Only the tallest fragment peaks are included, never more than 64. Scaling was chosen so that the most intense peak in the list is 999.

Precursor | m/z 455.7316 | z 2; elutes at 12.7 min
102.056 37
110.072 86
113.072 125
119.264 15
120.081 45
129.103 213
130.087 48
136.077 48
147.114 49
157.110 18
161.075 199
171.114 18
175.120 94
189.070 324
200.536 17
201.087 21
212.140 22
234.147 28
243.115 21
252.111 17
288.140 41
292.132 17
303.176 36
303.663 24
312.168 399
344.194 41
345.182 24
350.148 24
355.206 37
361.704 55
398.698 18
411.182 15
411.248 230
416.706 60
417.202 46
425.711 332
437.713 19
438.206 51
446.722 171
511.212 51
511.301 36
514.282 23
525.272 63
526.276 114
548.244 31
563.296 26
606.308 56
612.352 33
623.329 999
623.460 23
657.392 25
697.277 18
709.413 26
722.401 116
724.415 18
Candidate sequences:
  GMVPDHVR, probable, 90%
Chemical formula: C38H63N13O11S | Calculated monoisotopic mass: 909.4491 Da | Precursor mass error: -0.5 ppm | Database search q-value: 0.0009 | Source protein: Phosphopantetheine adenylyltransferase (coaD, A0A4P6HKE6) | Location: 148-155
What each peak is:
102.056 37 ?
110.072 86 imm H
113.072 125 ?
119.264 15 ?
120.081 45 ?
129.103 213 ?
130.087 48 ?
136.077 48 ?
147.114 49 ?
157.110 18 y1-H2O
161.075 199 a2
171.114 18 ?
175.120 94 y1
189.070 324 b2
200.536 17 ?
201.087 21 ?
212.140 22 ?
234.147 28 ?
243.115 21 ?
252.111 17 ?
288.140 41 b3
292.132 17 ?
303.176 36 ?
303.663 24 ?
312.168 399 y5²⁺
344.194 41 ?
345.182 24 ?
350.148 24 int(PDH)
355.206 37 ?
361.704 55 y6²⁺
398.698 18 ?
411.182 15 ?
411.248 230 y3
416.706 60 ?
417.202 46 ?
425.711 332 ?
437.713 19 ?
438.206 51 ?
446.722 171 ?
511.212 51 ?
511.301 36 ?
514.282 23 ?
525.272 63 ?
526.276 114 y4
548.244 31 ?
563.296 26 ?
606.308 56 y5-NH3
612.352 33 ?
623.329 999 y5
623.460 23 ?
657.392 25 ?
697.277 18 ?
709.413 26 ?
722.401 116 y6
724.415 18 ?

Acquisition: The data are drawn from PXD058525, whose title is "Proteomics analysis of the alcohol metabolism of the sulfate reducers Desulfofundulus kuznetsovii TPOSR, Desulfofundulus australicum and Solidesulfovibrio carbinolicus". Experimental condition: material: cells; genotype: wild type; treatment: electron donor: methanol; dose: 20 mM; medium: sulfate basal medium with cobalt and vitamin B12; time: mid-exponential phase. The peptides result from digestion with trypsin. Fragmentation by HCD; spectra measured on Orbitrap Exploris 480.